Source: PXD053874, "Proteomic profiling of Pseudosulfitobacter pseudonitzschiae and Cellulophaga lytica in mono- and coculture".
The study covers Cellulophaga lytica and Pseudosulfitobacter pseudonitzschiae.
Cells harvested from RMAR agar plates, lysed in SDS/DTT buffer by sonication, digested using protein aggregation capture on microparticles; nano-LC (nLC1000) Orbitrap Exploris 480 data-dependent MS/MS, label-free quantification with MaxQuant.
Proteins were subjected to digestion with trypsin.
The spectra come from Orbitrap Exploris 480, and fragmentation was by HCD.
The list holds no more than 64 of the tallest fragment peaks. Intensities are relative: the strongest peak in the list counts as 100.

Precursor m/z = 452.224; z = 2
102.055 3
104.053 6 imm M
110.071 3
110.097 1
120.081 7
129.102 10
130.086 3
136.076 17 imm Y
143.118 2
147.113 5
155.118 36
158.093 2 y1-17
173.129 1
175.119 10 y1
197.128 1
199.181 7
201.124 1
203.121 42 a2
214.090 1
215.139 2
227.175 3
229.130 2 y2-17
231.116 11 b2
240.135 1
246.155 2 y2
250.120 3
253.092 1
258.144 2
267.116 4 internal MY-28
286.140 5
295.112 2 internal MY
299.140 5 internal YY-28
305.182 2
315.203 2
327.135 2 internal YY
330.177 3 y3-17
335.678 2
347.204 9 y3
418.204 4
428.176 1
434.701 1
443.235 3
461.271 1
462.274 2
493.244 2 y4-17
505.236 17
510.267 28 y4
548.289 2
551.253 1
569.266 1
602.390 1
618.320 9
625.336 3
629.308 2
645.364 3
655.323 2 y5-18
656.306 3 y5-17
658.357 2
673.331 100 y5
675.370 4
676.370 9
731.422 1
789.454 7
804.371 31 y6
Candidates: {"VMYYTAR": 0.99}
PTMs: none | Molecular formula: C41H62N10O11S | Matched intensity: 61% | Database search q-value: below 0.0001